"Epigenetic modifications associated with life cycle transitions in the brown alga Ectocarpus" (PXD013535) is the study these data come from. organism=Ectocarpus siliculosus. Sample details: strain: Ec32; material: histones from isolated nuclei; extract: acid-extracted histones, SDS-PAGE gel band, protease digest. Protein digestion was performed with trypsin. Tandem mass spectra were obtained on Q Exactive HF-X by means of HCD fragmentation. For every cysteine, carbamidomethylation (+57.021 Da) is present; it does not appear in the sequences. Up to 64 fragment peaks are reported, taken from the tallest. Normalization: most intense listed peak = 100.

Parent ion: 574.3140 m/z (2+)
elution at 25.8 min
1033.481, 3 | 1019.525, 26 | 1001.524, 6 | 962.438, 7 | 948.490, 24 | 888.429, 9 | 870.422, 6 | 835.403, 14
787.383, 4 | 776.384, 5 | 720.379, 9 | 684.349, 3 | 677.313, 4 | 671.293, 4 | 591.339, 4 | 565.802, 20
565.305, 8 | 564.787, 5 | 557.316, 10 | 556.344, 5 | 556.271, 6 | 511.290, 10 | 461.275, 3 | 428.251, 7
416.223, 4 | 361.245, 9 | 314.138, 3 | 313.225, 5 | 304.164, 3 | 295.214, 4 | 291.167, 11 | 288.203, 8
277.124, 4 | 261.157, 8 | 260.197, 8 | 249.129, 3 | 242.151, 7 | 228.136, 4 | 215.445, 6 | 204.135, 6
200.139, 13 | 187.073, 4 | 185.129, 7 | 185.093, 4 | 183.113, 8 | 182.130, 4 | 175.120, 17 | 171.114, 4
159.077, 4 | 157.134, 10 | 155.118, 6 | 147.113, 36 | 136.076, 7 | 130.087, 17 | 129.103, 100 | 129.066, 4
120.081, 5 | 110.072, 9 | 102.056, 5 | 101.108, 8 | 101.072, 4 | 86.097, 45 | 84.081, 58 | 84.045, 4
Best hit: KALDETETIK - very strong, 99%
PTMs: none
Chemical formula: C49H86N12O19
Monoisotopic mass: 1146.6132 Da
Precursor error: +0.2 ppm
Intensity explained: 71%
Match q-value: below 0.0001
Taxon: Ectocarpus siliculosus
Stretches of unproven order: T6-E7
Annotated peaks: 84.045 immonium E-H2O; 84.081 immonium K-NH3; 86.097 immonium L/I; 101.108 a1; 102.056 immonium E; 129.103 y1-H2O; 130.087 y1-NH3; 147.113 y1; 157.134 AL-CO internal; 182.130 b2-H2O; 183.113 b2-NH3; 185.129 AL internal; 200.139 b2; 260.197 y2; 295.214 b3-H2O; 313.225 b3; 361.245 y3; 428.251 b4; 565.305 precursor-H2O++; 565.802 precursor-NH3++; 591.339 y5; 720.379 y6; 787.383 b7; 835.403 y7; 870.422 b8-H2O; 888.429 b8; 948.490 y8; 1001.524 b9; 1019.525 y9